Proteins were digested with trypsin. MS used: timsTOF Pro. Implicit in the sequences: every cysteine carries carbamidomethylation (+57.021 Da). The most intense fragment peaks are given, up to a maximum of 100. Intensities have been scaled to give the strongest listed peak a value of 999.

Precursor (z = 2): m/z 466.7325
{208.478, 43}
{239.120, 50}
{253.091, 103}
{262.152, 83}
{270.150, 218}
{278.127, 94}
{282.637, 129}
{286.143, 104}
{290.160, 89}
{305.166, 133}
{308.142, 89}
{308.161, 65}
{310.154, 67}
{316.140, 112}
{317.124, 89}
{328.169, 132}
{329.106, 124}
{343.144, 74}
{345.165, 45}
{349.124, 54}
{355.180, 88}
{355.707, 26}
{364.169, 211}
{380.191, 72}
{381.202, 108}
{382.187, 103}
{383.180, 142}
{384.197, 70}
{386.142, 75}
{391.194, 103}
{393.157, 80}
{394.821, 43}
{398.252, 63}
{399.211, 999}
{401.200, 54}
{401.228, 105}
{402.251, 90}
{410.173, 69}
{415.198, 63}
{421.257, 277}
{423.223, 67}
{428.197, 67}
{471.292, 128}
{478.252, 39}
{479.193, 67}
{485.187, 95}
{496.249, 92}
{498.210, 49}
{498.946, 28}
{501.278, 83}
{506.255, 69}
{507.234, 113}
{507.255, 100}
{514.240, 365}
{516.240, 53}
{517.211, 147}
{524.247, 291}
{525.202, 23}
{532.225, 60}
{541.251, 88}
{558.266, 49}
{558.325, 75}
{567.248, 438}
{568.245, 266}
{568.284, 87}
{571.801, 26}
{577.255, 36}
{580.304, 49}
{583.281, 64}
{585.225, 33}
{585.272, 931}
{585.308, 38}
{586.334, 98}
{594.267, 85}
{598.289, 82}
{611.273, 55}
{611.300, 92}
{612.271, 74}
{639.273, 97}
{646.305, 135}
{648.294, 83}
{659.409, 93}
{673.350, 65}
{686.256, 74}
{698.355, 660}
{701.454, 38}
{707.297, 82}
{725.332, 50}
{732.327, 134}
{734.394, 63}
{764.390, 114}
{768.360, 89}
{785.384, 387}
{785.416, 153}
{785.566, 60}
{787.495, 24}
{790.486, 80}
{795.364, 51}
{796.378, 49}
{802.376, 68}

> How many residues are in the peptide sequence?
It contains 8 residues.

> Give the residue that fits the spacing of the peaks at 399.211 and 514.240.
The separation is 115.029, consistent with aspartate (D) at residue mass 115.027.

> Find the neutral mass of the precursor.
The m/z less the proton mass (1.00728), all multiplied by 2, is 931.450 Da.

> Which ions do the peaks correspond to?
ion	m/z
y2 +SR	262.152
y3 +H	399.211
y4 +D	514.240
y5 +A	585.272
y6 +I	698.355
y7 +S	785.384
y3-H2O	381.202
y3-NH3	382.187
y5-NH3	568.245
y7-NH3	768.360
y7-H2O++	384.197
b5-H2O	516.240

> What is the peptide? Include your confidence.
FSIADHSR, probability 99%

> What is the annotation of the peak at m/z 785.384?
The peak at m/z 785.384 comes from y7, that is, the last 7 residues (SIADHSR), charge 1+.

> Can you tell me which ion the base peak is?
At m/z 399.211 the ion is y3, which denotes the last 3 residues (HSR), charge 1+.